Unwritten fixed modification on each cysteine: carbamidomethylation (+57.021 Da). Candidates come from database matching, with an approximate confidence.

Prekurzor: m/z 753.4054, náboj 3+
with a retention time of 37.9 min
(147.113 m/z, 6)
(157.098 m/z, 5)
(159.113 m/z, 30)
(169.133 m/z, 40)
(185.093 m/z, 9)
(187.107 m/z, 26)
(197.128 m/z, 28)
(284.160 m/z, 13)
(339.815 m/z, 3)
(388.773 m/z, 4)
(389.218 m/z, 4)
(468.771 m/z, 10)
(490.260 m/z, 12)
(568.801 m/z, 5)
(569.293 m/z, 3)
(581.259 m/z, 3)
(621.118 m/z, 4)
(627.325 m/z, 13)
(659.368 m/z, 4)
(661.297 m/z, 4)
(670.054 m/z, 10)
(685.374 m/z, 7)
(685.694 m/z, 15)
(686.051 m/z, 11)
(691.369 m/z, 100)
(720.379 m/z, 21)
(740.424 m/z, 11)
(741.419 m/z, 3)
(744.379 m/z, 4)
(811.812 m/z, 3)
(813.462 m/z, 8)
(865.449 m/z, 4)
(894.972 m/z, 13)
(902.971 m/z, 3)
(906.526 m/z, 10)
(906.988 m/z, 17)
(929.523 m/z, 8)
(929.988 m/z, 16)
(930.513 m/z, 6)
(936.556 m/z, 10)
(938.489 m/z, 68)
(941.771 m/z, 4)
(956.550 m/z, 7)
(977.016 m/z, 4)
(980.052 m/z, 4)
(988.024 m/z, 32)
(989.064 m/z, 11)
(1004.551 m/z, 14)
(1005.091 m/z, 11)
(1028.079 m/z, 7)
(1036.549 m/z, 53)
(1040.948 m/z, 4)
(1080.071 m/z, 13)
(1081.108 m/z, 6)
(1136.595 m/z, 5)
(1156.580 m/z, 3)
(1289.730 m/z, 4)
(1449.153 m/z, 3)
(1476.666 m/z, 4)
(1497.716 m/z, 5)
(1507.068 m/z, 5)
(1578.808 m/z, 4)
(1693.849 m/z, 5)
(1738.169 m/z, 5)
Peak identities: {"147.113": "y(1)", "159.113": "a(2)", "187.107": "b(2)", "284.160": "b(3)", "389.218": "y(3)", "468.771": "y(8)(2+)", "490.260": "y(4)", "627.325": "y(5)", "691.369": "y(18)(3+)", "720.379": "y(19)(3+)", "894.972": "y(15)(2+)", "929.988": "y(16)-NH3(2+)", "938.489": "y(16)(2+)", "988.024": "y(17)(2+)", "1004.551": "y(18)-CH4SO(2+)", "1036.549": "y(18)(2+)", "1080.071": "y(19)(2+)"}
Likeliest peptide: VSPVSYLRVSM[Oxidation]SPVLHTQNK (prob. 0.99)
PTMs: oxidation on M11; Elemental formula: C99H164N28O30S; Theoretical neutral mass: 2257.1889 Da; Taxon: Homo sapiens; Precursor neutral mass: 2257.194 Da; Order taken from the database: Y6-S12, P13-L15, Q18-N19

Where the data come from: The sample under study is from Homo sapiens. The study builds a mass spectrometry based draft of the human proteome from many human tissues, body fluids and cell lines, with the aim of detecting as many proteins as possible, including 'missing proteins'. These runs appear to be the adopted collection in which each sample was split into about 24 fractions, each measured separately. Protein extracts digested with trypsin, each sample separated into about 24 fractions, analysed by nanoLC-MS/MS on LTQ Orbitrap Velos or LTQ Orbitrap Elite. Digestion: trypsin. The method of fragmentation was HCD.